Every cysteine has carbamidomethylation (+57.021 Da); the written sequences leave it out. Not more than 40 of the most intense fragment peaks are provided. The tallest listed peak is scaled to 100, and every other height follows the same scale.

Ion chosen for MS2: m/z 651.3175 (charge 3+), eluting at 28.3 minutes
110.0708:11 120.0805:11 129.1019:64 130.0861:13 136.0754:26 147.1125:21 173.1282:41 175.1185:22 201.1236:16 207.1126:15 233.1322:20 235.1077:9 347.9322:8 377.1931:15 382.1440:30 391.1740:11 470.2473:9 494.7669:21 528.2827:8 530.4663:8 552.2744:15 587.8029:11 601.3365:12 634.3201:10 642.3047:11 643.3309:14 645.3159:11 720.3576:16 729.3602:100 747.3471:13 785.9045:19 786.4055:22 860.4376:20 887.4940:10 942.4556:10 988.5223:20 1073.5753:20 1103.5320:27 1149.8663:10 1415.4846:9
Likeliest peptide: AYM(ox)IPADGEKLNYSAHR
Certainty: 99%
Other possibilities: n/a
Chemical formula: C85H130N24O27S
Precursor mass error: +2.5 ppm
Explained intensity: 51%
Bond coverage: 10 of 16
Measured neutral mass: 1950.931 Da
Peak annotations:
  110.0708 Imm-H
  136.0754 Imm-Y
  175.1185 y1
  207.1126 a2
  235.1077 b2
  382.1440 b3
  470.2473 y4
  494.7669 y8^2+
  528.2827 b5-CH4SO
  587.8029 y10^2+
  645.3159 y11^2+
  720.3576 y13-H2O^2+
  729.3602 y13^2+
  747.3471 y6
  785.9045 y14^2+
  786.4055 y14^2+ isotope
  860.4376 y7
  988.5223 y8

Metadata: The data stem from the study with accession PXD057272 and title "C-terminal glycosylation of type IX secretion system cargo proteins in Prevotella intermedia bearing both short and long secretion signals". Organism(s): Prevotella intermedia ATCC 25611 = DSM 20706. The sample: strain: ATCC 25611; medium: brain-heart infusion and tryptic soy broth with hemin, vitamin K and cysteine; time: 24 h growth. The protease used was trypsin. What were the spectra measured on? Orbitrap Fusion Lumos.